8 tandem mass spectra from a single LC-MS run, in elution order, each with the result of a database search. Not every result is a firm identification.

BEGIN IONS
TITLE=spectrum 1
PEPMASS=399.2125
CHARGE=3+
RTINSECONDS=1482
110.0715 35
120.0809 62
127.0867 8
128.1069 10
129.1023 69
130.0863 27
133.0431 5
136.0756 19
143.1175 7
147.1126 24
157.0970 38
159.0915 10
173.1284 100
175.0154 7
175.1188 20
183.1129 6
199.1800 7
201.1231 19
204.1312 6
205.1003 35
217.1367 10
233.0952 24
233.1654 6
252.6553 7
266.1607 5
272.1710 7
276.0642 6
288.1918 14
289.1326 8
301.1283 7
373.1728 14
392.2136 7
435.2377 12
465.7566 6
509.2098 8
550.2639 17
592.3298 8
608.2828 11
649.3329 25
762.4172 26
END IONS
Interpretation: TVTMIVDC(cam)KK with an M+1 precursor [firm, 99%]
Matched intensity: 44% | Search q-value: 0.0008 | Stretches of unproven order: T1-V2, T3-M4, C8-K9
Marked peaks:
  173.1284 a(2)
  129.1023 y(1)-H2O
  130.0863 y(1)-NH3
  762.4172 y(6)
  649.3329 y(5)
  147.1126 y(1)
  201.1231 b(2)
  550.2639 y(4)
  435.2377 y(3)
  183.1129 b(2)-H2O
  133.0431 imm(C(cam))

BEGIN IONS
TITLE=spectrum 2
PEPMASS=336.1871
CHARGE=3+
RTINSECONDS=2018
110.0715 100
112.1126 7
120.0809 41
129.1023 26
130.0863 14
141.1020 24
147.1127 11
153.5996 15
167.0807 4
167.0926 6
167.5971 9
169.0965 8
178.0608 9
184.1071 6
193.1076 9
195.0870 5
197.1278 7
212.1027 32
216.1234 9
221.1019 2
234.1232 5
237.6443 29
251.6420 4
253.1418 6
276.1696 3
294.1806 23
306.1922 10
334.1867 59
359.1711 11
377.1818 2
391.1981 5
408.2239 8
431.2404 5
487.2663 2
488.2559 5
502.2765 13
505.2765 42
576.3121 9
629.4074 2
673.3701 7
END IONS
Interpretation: (+26)-IGHPAPNFK [good, 85%]
Matched intensity: 86% | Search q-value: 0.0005 | Stretches of unproven order: I1-G2
Marked peaks:
  110.0715 imm(H)
  334.1867 b(3)
  505.2765 y(4)
  120.0809 imm(F)
  212.1027 PN internal
  129.1023 y(1)-H2O
  141.1020 PA-CO internal
  294.1806 y(2)
  130.0863 y(1)-NH3
  502.2765 b(5)
  359.1711 PNF internal
  147.1127 y(1)
  306.1922 a(3)
  576.3121 y(5)
  216.1234 b(4) 2+
  167.5971 b(3) 2+
  408.2239 y(3)
  169.0965 PA internal
  197.1278 b(2)
  112.1126 a(1)
  673.3701 y(6)
  253.1418 y(4) 2+
  184.1071 PN-CO internal
  167.0926 GH-CO internal
  195.0870 GH internal
  431.2404 b(4)
  391.1981 y(3)-NH3
  251.6420 b(5) 2+
  276.1696 y(2)-H2O
  487.2663 y(4)-H2O

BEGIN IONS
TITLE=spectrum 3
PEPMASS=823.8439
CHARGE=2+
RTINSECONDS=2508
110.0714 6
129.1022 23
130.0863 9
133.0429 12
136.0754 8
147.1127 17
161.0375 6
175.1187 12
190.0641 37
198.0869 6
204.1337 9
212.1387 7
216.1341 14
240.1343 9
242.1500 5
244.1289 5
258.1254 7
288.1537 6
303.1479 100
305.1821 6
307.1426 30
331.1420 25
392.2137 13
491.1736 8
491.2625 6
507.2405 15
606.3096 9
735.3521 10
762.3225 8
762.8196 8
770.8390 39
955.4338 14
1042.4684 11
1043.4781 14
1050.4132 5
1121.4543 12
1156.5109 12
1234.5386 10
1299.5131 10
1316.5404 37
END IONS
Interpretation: (cam)-C(cam)IC(cam)NSGYEVDSTGK [tentative, 50%]
Marked peaks:
  303.1479 a(2)
  1316.5404 y(12)
  190.0641 a(1)
  331.1420 b(2)
  129.1022 y(1)-H2O
  147.1127 y(1)
  507.2405 y(5)
  955.4338 y(9)
  1043.4781 y(10) iso1
  392.2137 y(4)
  1156.5109 y(11)
  133.0429 imm(C(cam))
  1042.4684 y(10)
  735.3521 y(7)
  1299.5131 y(12)-NH3
  130.0863 y(1)-NH3
  204.1337 y(2)
  606.3096 y(6)
  136.0754 imm(Y)
  491.1736 b(3)
  288.1537 y(3)-NH3
  305.1821 y(3)

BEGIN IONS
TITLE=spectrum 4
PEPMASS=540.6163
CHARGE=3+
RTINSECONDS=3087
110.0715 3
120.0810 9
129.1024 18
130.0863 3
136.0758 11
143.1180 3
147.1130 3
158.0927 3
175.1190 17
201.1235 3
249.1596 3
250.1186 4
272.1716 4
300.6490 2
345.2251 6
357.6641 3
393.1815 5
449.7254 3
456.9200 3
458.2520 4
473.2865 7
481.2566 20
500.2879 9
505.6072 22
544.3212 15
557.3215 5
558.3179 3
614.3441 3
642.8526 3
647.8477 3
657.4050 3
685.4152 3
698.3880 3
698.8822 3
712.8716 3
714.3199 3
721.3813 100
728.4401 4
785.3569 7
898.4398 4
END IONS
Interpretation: FC(cam)LQYTRKAEFR with an M+1 precursor [speculative, 35%]
Marked peaks:
  175.1190 y(1)
  136.0758 imm(Y)
  120.0810 imm(F)
  158.0927 y(1)-NH3
  647.8477 y(10)-NH3 2+

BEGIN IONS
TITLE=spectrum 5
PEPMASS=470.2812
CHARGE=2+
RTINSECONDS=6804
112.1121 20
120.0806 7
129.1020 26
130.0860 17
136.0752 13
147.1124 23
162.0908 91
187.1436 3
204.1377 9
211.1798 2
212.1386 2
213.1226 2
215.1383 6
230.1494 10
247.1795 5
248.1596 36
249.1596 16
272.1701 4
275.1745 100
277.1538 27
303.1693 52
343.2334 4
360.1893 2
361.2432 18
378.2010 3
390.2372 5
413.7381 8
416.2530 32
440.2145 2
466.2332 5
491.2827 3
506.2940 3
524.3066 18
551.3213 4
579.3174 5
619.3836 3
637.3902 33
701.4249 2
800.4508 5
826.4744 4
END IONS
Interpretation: (+26)-IYLYLTK [good, 85%]
Matched intensity: 77% | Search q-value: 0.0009 | Stretches of unproven order: none
Marked peaks:
  275.1745 a(2)
  303.1693 b(2)
  248.1596 y(2)
  637.3902 y(5)
  416.2530 b(3)
  277.1538 YL internal
  129.1020 y(1)-H2O
  147.1124 y(1)
  112.1121 a(1)
  361.2432 y(3)
  524.3066 y(4)
  130.0860 y(1)-NH3
  249.1596 YL-CO internal
  136.0752 imm(Y)
  230.1494 y(2)-H2O
  215.1383 LT internal
  579.3174 b(4)
  390.2372 LYL internal
  800.4508 y(6)
  343.2334 y(3)-H2O
  551.3213 a(4)
  619.3836 y(5)-H2O
  378.2010 YLT internal
  187.1436 LT-CO internal
  491.2827 LYLT internal
  506.2940 y(4)-H2O
  440.2145 YLY internal
  360.1893 YLT-H2O internal

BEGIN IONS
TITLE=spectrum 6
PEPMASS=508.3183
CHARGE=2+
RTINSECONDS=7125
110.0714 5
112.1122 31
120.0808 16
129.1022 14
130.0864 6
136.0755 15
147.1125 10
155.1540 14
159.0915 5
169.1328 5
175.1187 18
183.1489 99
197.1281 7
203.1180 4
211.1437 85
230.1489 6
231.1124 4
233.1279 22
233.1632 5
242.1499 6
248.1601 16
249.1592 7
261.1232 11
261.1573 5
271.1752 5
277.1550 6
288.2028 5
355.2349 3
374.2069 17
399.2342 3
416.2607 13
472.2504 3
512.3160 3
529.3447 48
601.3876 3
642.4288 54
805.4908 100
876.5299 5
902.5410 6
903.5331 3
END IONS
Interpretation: (+26)-LAYILQIR [good, 85%]
Matched intensity: 75% | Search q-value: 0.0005 | Stretches of unproven order: none
Marked peaks:
  805.4908 y(6)
  183.1489 a(2)
  211.1437 b(2)
  642.4288 y(5)
  529.3447 y(4)
  112.1122 a(1)
  175.1187 y(1)
  374.2069 b(3)
  136.0755 imm(Y)
  416.2607 y(3)
  249.1592 YI-CO internal
  277.1550 YI internal
  242.1499 LQ internal
  271.1752 y(2)-NH3
  288.2028 y(2)
  876.5299 y(7)
  512.3160 y(4)-NH3
  399.2342 y(3)-NH3
  355.2349 ILQ internal

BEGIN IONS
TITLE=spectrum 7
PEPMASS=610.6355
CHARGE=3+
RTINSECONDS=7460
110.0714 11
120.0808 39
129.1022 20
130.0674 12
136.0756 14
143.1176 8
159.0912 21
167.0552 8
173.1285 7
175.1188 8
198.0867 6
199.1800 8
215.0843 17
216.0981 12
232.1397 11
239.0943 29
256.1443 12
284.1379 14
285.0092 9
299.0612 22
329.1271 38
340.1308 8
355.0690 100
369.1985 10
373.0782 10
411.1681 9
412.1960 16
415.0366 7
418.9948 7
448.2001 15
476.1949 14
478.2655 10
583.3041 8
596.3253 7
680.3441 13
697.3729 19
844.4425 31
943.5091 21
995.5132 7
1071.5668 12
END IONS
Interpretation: (+26)-MGNFPWQVFTNIHGR [good, 90%]
Matched intensity: 55% | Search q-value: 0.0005 | Stretches of unproven order: M1-G2, P5-W6, N11-I12
Marked peaks:
  120.0808 imm(F)
  329.1271 b(3)
  844.4425 y(7)
  943.5091 y(8)
  159.0912 imm(W)
  697.3729 y(6)
  215.0843 b(2)
  412.1960 PWQ internal
  448.2001 a(4)
  284.1379 PW internal
  476.1949 b(4)
  680.3441 y(6)-NH3
  256.1443 PW-CO internal
  130.0674 a(1)
  1071.5668 y(9)
  216.0981 TN internal
  110.0714 imm(H)
  232.1397 y(2)
  369.1985 y(3)
  175.1188 y(1)
  596.3253 y(5)
  198.0867 TN-H2O internal

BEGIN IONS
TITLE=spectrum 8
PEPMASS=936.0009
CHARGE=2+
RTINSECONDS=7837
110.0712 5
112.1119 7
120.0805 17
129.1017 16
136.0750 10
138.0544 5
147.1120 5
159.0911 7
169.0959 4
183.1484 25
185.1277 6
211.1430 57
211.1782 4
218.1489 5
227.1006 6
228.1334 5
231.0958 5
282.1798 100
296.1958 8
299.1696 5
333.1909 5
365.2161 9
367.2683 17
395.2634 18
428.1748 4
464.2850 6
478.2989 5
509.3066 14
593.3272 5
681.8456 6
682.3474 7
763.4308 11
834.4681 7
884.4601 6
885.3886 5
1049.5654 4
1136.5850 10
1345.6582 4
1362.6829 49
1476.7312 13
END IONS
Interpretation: (+26)-LAALNPESNTAGLDIFAK [good, 85%]
Matched intensity: 86% | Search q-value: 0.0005 | Stretches of unproven order: L1-A2, P6-E7, N9-T10, G12-L13
Marked peaks:
  282.1798 b(3)
  211.1430 b(2)
  1362.6829 y(13)
  183.1484 a(2)
  395.2634 b(4)
  120.0805 imm(F)
  367.2683 a(4)
  129.1017 y(1)-H2O
  509.3066 b(5)
  1476.7312 y(14)
  763.4308 y(7)
  1136.5850 y(11)
  365.2161 y(3)
  112.1119 a(1)
  834.4681 y(8)
  682.3474 y(13) 2+ iso1
  681.8456 y(13) 2+
  185.1277 AL internal
  227.1006 PE internal
  147.1120 y(1)
  593.3272 y(5)
  218.1489 y(2)
  478.2989 y(4)
  299.1696 ALN internal
  228.1334 LN internal
  1049.5654 y(10)
  1345.6582 y(13)-NH3
  428.1748 NPES internal

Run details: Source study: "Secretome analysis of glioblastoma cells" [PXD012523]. The specimen is from Homo sapiens. Sample conditions: strain: LN308 glioblastoma cell line; material: conditioned medium (secretome); medium: serum-free DMEM; extract: ethanol-precipitated proteins, tryptic digest. Protease for the digest: trypsin. Instrument used: Q Exactive. Fragmentation used: HCD.